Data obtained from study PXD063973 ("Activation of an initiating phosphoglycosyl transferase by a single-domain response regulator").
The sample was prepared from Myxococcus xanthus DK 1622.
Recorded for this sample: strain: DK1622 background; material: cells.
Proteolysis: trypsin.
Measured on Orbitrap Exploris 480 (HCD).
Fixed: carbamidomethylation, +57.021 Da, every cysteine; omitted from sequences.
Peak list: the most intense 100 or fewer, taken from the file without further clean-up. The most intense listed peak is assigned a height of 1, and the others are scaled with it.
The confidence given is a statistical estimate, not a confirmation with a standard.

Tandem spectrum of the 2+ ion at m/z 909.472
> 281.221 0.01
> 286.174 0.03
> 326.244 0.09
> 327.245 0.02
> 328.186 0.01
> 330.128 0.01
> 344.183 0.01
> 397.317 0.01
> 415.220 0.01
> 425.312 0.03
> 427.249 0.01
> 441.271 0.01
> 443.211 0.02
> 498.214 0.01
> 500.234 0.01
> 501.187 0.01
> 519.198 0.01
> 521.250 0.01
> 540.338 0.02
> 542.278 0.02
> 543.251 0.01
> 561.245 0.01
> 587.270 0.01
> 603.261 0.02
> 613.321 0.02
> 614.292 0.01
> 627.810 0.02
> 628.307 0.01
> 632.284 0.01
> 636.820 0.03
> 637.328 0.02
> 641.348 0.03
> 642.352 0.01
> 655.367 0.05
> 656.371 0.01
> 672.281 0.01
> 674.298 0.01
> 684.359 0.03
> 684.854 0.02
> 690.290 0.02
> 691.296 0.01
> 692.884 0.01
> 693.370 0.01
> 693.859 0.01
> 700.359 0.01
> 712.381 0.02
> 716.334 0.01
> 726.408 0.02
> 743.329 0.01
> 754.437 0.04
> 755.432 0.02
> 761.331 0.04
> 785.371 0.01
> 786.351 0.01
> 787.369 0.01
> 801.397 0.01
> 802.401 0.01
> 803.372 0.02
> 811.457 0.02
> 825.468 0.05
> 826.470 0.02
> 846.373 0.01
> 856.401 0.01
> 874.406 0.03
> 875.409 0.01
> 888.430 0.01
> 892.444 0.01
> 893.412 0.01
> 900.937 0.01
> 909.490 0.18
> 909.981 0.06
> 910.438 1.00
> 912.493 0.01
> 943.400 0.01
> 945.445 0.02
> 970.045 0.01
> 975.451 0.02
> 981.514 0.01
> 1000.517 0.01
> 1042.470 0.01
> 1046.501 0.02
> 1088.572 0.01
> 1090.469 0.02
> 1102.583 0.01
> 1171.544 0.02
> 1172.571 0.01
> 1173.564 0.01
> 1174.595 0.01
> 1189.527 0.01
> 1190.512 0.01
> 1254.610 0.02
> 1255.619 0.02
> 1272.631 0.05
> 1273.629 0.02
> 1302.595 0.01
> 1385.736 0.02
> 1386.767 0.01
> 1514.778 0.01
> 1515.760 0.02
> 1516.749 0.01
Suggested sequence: VLIVDDVASSGDTLELAT
Match confidence: high, 99%
Could also be: -
Mods: none
Chemical formula: C78H132N18O31
Theoretical neutral mass: 1816.9306 Da
Explained intensity: 24%
Bonds covered: 10 of 17
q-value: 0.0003
Source protein: Phosphoribosyl transferase domain protein (MXAN_1075, Q1DDD8)
Protein positions: 170-187
Organism: Myxococcus xanthus
Cleavage: one end was not made by the enzyme
Stretches of unproven order: V1-I3, S10-T13, L16-T18
Interpreted peaks: 286.174 y3-H2O, 326.244 b3, 327.245 b3 isotope, 328.186 IVD internal, 330.128 VDD internal, 344.183 TLE internal, 397.317 a4, 415.220 y4-H2O, 425.312 b4, 441.271 LIVD internal, 443.211 IVDD internal, 540.338 b5, 655.367 b6, 656.371 b6 isotope, 754.437 b7, 801.397 y8-H2O, 802.401 y8-H2O isotope, 825.468 b8, 826.470 b8 isotope, 888.430 y9-H2O, 912.493 b9, 975.451 y10-H2O, 981.514 b10-H2O, 1046.501 y11-H2O, 1254.610 b13-H2O, 1255.619 b13-H2O isotope, 1272.631 b13, 1273.629 b13 isotope, 1385.736 b14, 1514.778 b15